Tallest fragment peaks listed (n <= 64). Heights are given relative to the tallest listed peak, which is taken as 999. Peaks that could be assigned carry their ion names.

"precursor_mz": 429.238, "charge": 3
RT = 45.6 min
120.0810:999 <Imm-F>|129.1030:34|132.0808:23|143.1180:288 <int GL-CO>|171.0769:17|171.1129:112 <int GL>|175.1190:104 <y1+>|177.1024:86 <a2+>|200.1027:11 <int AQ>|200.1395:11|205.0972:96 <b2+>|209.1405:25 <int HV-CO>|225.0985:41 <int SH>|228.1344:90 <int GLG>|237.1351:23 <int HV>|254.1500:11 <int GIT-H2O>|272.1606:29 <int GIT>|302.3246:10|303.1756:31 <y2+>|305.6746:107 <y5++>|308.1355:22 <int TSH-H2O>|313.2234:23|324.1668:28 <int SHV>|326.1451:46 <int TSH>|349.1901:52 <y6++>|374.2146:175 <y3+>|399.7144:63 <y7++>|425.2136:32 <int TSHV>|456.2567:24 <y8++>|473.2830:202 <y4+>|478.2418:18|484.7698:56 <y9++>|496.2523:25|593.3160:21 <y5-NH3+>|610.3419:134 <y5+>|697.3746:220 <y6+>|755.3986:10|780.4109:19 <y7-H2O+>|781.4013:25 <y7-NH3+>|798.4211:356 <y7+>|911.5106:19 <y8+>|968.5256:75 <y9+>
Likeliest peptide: FGLGITSHVAQR
Probability correct: 99%
Molecular formula: C57H92N18O16
Calculated mass: 1284.6939 Da
Explained intensity: 95%
Cleavages seen: 10 of 11
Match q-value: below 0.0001
Protein: TRPM8 channel-associated factor 3 (Tcaf3, Q6QR59)
Location: 388-399
Observed mass: 1284.692 Da
Residues whose order the peaks leave open: F1-G2

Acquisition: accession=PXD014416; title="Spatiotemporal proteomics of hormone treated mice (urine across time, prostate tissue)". Origin (species): Mus musculus. Conditions of this sample: material: prostate; treatment: untreated; time: 8 weeks. Digestion protease: trypsin. Instrument = Q Exactive; fragmentation = HCD.